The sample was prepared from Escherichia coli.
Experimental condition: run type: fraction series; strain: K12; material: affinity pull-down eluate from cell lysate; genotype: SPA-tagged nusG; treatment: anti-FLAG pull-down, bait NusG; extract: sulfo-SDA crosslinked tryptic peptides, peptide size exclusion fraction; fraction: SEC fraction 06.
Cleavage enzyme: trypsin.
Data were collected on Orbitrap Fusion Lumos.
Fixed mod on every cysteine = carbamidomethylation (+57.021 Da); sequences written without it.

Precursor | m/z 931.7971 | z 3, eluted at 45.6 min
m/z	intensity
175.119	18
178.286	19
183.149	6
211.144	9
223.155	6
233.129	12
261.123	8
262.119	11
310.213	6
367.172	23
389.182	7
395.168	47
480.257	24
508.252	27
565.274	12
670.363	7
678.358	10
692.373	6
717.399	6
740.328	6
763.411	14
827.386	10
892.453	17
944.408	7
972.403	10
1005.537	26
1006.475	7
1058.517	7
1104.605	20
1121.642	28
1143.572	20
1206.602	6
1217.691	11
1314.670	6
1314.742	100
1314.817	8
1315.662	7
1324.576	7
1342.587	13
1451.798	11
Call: AGEHIGICSVCSAHPLVIEAALAFDR - 0.99
PTMs: only the fixed ones
Formula: C121H193N35O37S2
Theoretical neutral mass: 2792.3738 Da
Bonds covered: 14 of 25
Protein: D-tagatose-1,6-bisphosphate aldolase subunit GatZ (gatZ, Q8X7H4)
Protein positions: 10-35
Protein's organism: Escherichia coli
Peak labels: y1 at 175.119; y6 at 692.373; y7 at 763.411; y8 at 892.453; y9 at 1005.537; y10 at 1104.605; y11 at 1217.691; y12 at 1314.742; y13 at 1451.798; y19^2 at 1058.517; b4 at 395.168; b5 at 508.252; b6 at 565.274; b7 at 678.358; b13 at 1342.587; b14^2 at 740.328; b22^2 at 1143.572; y13-H2O^2 at 717.399; b10-H2O at 1006.475; b13-H2O at 1324.576; a4 at 367.172; a5 at 480.257; int PL-CO at 183.149; int PL at 211.144; int PLV at 310.213